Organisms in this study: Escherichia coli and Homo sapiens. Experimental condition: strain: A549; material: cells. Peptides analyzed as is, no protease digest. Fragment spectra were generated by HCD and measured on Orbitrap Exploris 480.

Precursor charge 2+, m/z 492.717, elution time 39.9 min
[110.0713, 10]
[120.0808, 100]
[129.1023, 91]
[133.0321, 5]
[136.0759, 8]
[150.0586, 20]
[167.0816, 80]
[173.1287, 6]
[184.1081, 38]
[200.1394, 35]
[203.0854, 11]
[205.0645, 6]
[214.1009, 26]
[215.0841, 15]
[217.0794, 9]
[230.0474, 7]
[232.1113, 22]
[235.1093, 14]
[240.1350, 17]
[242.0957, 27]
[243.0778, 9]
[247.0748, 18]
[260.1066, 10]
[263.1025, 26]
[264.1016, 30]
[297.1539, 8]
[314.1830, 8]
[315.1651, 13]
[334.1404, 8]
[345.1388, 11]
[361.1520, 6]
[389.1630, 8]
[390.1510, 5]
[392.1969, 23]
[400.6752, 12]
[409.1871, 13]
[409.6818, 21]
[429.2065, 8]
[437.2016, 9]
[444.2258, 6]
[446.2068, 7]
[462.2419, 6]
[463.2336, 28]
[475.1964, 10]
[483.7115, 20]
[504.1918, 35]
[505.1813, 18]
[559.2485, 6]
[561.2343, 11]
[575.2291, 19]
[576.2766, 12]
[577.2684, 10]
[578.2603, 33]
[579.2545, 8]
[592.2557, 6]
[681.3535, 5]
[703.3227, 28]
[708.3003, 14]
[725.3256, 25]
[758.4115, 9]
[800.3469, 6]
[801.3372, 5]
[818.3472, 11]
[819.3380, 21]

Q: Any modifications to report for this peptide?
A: No reportable modification.

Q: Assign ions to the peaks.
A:
150.0586: y(1)
264.1016: y(2)
392.1969: y(3)
463.2336: y(4)
578.2603: y(5)
725.3256: y(6)
260.1066: b(2)
247.0748: y(2)-17
446.2068: y(4)-17
561.2343: y(5)-17
708.3003: y(6)-17
242.0957: b(2)-18
243.0778: b(2)-17
389.1630: b(3)-18
390.1510: b(3)-17
504.1918: b(4)-18
575.2291: b(5)-18
703.3227: b(6)-18
818.3472: b(7)-17
409.1871: b(7)-18(2+)
409.6818: b(7)-17(2+)
232.1113: a(2)
483.7115: prec-18(2+)
200.1394: AK internal
235.1093: FD-28 internal
263.1025: FD internal
314.1830: AKN internal
315.1651: DAK internal
334.1404: FDA internal
429.2065: DAKN internal
120.0808: F immonium

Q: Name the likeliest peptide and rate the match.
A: QMFDAKNM, near certain

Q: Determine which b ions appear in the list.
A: b2.

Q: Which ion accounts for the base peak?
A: At m/z 120.0808 the ion is F immonium, which denotes the immonium ion of phenylalanine.

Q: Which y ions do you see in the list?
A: y1, y2, y3, y4, y5 and y6.

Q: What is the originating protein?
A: Tubulin beta-3 chain (TUBB3, Q13509, Homo sapiens), residues 292 to 299 (other genes whose proteins hold it: 4).